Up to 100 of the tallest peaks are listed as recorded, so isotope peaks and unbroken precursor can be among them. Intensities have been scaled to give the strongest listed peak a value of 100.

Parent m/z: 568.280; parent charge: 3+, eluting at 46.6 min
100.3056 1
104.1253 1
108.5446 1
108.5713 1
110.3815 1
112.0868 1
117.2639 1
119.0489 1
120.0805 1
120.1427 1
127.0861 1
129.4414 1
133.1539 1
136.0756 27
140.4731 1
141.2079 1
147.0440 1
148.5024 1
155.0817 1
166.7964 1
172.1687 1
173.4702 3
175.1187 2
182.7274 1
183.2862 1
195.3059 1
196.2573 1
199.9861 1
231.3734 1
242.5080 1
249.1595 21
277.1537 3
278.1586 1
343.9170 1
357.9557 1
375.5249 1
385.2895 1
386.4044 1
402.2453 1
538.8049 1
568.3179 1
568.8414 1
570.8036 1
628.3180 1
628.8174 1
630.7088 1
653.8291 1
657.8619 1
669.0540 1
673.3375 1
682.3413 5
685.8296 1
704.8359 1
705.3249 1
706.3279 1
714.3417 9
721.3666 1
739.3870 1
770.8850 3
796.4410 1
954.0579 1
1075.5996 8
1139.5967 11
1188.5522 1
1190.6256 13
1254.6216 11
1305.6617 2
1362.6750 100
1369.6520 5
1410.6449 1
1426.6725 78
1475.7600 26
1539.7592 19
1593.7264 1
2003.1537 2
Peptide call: YLGDDYVRAM[Oxidation]TNLR (90%)
PTMs: oxidation on M10 | Chemical formula: C73H115N21O24S | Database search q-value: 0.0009 | Observed mass: 1701.818 Da
Fragment assignments:
* 112.0868 = Imm-R-NH3
* 136.0756 = Imm-Y
* 175.1187 = y1
* 249.1595 = a2
* 277.1537 = b2
* 278.1586 = b2 13C
* 402.2453 = y3
* 704.8359 = y12-H2O++
* 705.3249 = y12-NH3++
* 721.3666 = y6
* 1075.5996 = y9-CH4SO
* 1139.5967 = y9
* 1190.6256 = y10-CH4SO
* 1254.6216 = y10
* 1362.6750 = y12-CH4SO
* 1369.6520 = y11
* 1426.6725 = y12
* 1475.7600 = y13-CH4SO
* 1539.7592 = y13

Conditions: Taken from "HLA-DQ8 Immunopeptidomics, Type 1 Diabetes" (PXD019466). The biological material was derived from Homo sapiens. Peptides presented by HLA-DQ8 were immunopurified from one EBV-transformed B lymphoblastoid cell line to identify linear, spliced and modified peptides. The design is a single sample split into HPLC fractions, with no comparison between conditions. Sample conditions: material: B lymphoblastoid cells (EBV-transformed), HLA-DQ8 immunopurified peptides; extract: anti-HLA-DQ immunoaffinity, acid elution. The peptides under study were measured in the absence of a protease digestion step. Which instrument? Orbitrap Fusion.